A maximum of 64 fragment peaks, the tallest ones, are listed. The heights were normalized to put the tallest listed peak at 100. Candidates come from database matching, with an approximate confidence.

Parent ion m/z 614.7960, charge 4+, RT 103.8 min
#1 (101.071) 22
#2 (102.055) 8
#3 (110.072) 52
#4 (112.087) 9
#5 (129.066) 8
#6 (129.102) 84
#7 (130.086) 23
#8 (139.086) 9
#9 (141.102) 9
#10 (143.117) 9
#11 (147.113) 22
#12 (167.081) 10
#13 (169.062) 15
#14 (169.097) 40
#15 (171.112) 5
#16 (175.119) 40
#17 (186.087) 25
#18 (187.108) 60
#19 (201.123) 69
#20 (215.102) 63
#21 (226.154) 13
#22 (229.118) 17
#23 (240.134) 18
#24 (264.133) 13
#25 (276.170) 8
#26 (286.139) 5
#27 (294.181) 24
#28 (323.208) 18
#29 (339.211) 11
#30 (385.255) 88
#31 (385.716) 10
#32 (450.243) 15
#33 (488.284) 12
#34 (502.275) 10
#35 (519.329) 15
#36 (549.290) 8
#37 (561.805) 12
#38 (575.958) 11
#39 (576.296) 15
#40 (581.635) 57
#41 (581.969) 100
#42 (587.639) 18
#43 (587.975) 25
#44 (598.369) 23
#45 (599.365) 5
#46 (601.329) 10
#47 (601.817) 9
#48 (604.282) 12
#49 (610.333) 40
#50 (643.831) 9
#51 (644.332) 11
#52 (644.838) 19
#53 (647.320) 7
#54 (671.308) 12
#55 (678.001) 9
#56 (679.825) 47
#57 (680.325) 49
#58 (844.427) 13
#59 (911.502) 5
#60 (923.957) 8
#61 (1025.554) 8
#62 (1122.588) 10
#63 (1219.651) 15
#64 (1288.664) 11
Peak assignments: 147.113: y1 +K | 294.181: y2 +F | 519.329: y4 +PK | 911.502: y8 | 1025.554: y9 +N | 561.805: y10 2+ +P | 1219.651: y11 +P | 610.333: y11 2+ | 215.102: b2 +VD | 129.102: y1-H2O | 130.086: y1-NH3 | 276.170: y2-H2O | 601.329: y11-H2O 2+ | 601.817: y11-NH3 2+ | 1288.664: y12-H3PO4 | 644.838: y12-H3PO4 2+ | 187.108: a2 | 286.139: int. DLG | 323.208: int. PPK | 604.282: int. PPNASH | 101.071: Imm-Q | 102.055: Imm-E | 110.072: Imm-H
Match: VDLGQNGEEKS(ph)PPNASHPPKFK
How sure: probable, 90%
Other possibilities: none
Elemental formula: C104H163N30O37P
Calculated mass: 2455.1533 Da
Error: +0.6 ppm
Explained intensity: 38%
Protein: CapZ-interacting protein (RCSD1, Q6JBY9)
Residues: 58-79
Residues whose order the peaks leave open: V1-D2, L3-S11, A15-P18, P19-K20

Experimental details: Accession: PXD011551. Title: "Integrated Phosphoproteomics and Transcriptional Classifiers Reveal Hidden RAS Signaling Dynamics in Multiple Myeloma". Sampled organism(s): Homo sapiens. Sample conditions: health: multiple myeloma; strain: AMO-1; extract: phosphopeptide enrichment (Fe3+-IMAC). Proteolysis: trypsin. Data were collected with HCD fragmentation on Q Exactive Plus.